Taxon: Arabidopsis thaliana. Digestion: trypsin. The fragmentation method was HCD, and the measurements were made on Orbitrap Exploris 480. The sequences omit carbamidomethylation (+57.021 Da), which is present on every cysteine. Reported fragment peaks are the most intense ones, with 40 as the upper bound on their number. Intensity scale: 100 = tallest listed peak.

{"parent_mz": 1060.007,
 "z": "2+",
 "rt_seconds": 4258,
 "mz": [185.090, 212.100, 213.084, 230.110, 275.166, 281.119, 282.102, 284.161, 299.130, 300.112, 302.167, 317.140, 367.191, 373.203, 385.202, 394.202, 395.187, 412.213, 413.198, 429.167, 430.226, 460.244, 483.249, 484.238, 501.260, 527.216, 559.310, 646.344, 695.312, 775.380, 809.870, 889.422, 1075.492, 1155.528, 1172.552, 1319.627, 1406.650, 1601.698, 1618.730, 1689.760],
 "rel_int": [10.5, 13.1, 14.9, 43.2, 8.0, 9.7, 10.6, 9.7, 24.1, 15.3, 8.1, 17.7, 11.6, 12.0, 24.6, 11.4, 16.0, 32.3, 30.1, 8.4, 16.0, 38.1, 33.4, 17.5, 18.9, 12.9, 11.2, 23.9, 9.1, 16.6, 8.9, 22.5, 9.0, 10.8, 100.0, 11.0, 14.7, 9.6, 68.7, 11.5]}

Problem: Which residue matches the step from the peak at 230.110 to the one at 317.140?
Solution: A residue mass of 87.032, that of serine (S), matches the observed gap of 87.030.

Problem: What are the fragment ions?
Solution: 212.10 b2-H2O, 213.08 b2-NH3, 230.11 b2, 275.17 y2, 299.13 b3-H2O, 300.11 b3-NH3, 302.17 internal TSL, 317.14 b3, 373.20 internal TSLA, 412.21 b4-H2O, 413.20 b4-NH3, 430.23 b4, 460.24 y4, 483.25 b5-H2O, 484.24 b5-NH3, 501.26 b5, 527.22 internal PWNE, 559.31 y5, 646.34 y6, 695.31 y12-NH3^2, 775.38 y7, 809.87 y14^2, 889.42 y8, 1075.49 y9, 1155.53 y10-NH3, 1172.55 y10, 1319.63 y11, 1406.65 y12, 1601.70 y14-NH3, 1618.73 y14, 1689.76 y15

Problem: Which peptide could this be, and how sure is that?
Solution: QTSLAPDSFPWNESVGQQK
Reliability: 99%

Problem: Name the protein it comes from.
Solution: Two-component response regulator-like APRR5 (APRR5, Q6LA42), residues 172 to 190; it is shared, with other genes numbering 3.

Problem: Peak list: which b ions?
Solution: b2, b3, b4 and b5.